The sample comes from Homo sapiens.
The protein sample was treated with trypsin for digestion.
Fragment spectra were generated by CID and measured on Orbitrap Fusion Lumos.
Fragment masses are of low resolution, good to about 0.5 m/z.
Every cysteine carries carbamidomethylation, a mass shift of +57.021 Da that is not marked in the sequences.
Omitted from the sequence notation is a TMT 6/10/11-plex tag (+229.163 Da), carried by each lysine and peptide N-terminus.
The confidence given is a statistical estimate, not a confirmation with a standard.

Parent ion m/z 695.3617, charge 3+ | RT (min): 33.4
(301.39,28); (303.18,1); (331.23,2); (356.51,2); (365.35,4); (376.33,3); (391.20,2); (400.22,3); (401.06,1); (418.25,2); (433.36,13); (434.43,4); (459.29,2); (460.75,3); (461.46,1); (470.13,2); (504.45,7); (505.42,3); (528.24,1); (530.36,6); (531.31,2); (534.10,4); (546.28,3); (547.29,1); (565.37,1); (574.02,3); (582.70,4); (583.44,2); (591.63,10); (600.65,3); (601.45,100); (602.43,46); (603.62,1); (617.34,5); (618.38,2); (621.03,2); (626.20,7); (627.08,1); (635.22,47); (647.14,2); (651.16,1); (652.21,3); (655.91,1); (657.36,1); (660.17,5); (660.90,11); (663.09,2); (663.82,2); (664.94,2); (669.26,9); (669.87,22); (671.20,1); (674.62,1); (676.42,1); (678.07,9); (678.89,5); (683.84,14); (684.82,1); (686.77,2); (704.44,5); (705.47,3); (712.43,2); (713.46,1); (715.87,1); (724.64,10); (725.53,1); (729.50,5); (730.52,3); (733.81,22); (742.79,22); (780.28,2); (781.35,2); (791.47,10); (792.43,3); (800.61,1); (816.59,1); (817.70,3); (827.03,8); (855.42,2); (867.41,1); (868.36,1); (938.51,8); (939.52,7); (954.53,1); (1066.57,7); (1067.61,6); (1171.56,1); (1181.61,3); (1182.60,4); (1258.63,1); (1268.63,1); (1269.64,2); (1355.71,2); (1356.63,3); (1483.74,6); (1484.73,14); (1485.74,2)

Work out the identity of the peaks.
{"y1": 376.33, "y2": 433.36, "y3": 504.45, "y4": 601.45, "y4^2": 301.39, "y5": 729.50, "y5^2": 365.35, "y9^2": 574.02, "b2": 459.29, "b3": 530.36, "b4": 617.34, "b5": 704.44, "b6": 791.47, "b7": 938.51, "b8": 1066.57, "b9": 1181.61, "b9^2": 591.63, "b10": 1268.63, "b10^2": 635.22, "b11": 1355.71, "b12": 1483.74, "b12^2": 742.79, "b11-H2O^2": 669.26, "y2 13C": 434.43, "y3 13C": 505.42, "b3 13C": 531.31, "y4 13C": 602.43, "b4 13C": 618.38, "b5 13C": 705.47, "y5 13C": 730.52, "b6 13C": 792.43}

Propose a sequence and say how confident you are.
TQASSSFQDSSQPAGK (confidence 99%)

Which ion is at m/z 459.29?
The peak at m/z 459.29 is assigned to b2, which represents the first 2 residues (TQ), charge 1+.

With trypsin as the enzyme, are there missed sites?
Missed cleavages: none.

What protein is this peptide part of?
28S rRNA (cytosine(4447)-C(5))-methyltransferase (NOP2, P46087), residues 670 to 685.

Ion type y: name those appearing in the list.
y1, y2, y3, y4, y5 and y9.